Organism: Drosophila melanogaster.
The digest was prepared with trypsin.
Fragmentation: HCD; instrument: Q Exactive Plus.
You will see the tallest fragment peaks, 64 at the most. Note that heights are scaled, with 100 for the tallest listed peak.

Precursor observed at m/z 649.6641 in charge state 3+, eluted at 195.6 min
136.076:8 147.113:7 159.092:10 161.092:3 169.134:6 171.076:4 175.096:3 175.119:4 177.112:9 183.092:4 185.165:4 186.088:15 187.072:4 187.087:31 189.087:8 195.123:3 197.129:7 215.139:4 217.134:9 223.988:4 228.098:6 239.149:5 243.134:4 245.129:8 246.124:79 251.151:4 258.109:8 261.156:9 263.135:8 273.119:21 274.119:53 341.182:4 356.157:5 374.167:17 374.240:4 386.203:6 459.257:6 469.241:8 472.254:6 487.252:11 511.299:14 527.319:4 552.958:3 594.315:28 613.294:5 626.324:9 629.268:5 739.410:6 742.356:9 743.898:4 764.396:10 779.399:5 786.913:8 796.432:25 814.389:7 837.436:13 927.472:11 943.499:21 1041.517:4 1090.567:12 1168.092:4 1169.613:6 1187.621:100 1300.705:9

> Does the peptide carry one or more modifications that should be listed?
Modifications to report: none.

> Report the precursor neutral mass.
First m/z − 1.00728, then × 3: 1945.970 Da.

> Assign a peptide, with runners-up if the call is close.
SWTSGQLPFFGLDHINK (prob. 0.99)

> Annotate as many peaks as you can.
{"147.11": "y1", "159.09": "imm. W", "161.09": "internal TS-CO", "171.08": "internal TS-H2O", "186.09": "internal GQ", "189.09": "internal TS", "217.13": "internal PF-CO", "245.13": "internal PF", "246.12": "a2", "251.15": "internal HI", "261.16": "y2", "273.12": "internal SGQ", "274.12": "b2", "374.17": "internal TSGQ", "374.24": "y3", "386.20": "internal SGQL", "472.25": "y8²⁺", "511.30": "y4", "594.32": "y10²⁺", "626.32": "y5", "629.27": "b6-H2O", "739.41": "y6", "742.36": "b7-H2O", "779.40": "y7-NH3", "786.91": "y14²⁺", "796.43": "y7", "837.44": "y15²⁺", "943.50": "y8", "1090.57": "y9", "1169.61": "y10-H2O", "1187.62": "y10", "1300.71": "y11"}

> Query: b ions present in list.
b2.

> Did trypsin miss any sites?
None.